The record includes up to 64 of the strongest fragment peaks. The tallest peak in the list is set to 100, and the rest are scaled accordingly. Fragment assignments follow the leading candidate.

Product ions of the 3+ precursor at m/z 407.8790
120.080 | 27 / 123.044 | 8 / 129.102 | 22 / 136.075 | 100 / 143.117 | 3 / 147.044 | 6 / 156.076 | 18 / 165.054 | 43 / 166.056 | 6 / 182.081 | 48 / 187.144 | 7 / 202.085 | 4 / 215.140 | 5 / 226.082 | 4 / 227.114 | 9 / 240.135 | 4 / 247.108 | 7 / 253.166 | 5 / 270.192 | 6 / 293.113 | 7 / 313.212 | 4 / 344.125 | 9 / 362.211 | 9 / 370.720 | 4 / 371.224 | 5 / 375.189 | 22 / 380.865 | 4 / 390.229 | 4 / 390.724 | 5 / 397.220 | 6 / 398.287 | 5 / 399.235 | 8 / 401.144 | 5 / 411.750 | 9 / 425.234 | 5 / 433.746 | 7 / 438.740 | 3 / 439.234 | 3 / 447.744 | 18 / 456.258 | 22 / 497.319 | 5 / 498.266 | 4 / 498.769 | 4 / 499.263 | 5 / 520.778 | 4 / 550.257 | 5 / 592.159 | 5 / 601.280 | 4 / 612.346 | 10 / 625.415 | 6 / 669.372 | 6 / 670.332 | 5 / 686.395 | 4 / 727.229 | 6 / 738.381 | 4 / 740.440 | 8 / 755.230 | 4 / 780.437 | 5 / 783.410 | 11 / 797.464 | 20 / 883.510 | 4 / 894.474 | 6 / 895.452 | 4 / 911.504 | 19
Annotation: {"182.081": "y(1) +Y", "398.287": "b(3) +KLR", "625.415": "b(5) +LN", "313.212": "b(5)++", "740.440": "b(6) +D", "370.720": "b(6)++", "797.464": "b(7) +G", "399.235": "b(7)++", "911.504": "b(8) +N", "456.258": "b(8)++", "520.778": "b(9)++ +E", "293.113": "y(2)-H2O", "362.211": "b(6)-NH3++", "780.437": "b(7)-NH3", "390.229": "b(7)-H2O++", "390.724": "b(7)-NH3++", "894.474": "b(8)-NH3", "447.744": "b(8)-NH3++", "883.510": "a(8)", "270.192": "int(LR)", "401.144": "int(NDGN)", "497.319": "int(LRLN)", "499.263": "int(RLND)", "136.075": "imm. Y"}
Ranking:
1) KLRLNDGNEY	0.99
Mods: none
Precursor mass error: +0.2 ppm
Share of listed intensity explained: 50%
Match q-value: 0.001
Protein: Spectrin beta chain, non-erythrocytic 1 (SPTBN1, Q01082)
Residues: 2276-2285
Organism: Homo sapiens
Measured neutral mass: 1220.615 Da

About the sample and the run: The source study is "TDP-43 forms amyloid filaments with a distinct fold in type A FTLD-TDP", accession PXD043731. organism=Homo sapiens. The digest was prepared with chymotrypsin. How were the spectra acquired? On Orbitrap Eclipse, using HCD.